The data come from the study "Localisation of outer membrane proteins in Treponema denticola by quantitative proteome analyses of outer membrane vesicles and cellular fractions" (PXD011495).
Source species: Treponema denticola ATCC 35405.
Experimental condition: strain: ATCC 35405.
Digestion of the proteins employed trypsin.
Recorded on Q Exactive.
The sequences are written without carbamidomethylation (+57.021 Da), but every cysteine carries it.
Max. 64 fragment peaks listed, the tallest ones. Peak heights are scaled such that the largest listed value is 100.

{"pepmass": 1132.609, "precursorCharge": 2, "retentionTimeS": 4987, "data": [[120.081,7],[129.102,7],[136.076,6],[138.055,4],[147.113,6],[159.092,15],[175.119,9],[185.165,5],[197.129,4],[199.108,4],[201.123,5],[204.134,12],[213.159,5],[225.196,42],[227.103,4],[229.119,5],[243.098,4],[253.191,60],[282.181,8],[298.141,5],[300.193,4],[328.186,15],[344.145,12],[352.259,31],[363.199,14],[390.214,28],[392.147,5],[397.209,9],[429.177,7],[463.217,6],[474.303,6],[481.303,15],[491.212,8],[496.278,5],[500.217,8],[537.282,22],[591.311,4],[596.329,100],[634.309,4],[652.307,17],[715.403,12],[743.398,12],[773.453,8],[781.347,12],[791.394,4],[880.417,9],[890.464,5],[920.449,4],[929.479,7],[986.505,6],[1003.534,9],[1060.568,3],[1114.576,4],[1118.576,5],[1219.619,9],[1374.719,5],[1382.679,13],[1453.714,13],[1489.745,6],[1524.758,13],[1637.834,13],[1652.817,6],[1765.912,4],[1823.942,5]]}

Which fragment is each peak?
y1 +R = 175.119; y3 +TS = 363.199; y5 +ID = 591.311; y7 +AE = 791.394; y8 +V = 890.464; y9 +I = 1003.534; y10 +D = 1118.576; y11 +T = 1219.619; y12 +Y = 1382.679; y13 +A = 1453.714; y14 +A = 1524.758; y15 +L = 1637.834; y17 +SV = 1823.942; b2 +IV = 213.159; b3 +D = 328.186; y9-NH3 = 986.505; a2 = 185.165; a3 = 300.193; immonium Y = 136.076

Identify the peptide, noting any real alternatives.
IVDISVLAAYTDIVAEIDTSR, probability 0.99

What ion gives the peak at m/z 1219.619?
The signal at m/z 1219.619 corresponds to y11, namely the last 11 residues (TDIVAEIDTSR), charge 1+.

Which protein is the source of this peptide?
TPR domain protein (TDE_2672, Q73JA3), residues 353 to 373.

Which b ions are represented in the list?
b2 and b3.

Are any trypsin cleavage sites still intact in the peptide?
Zero missed sites.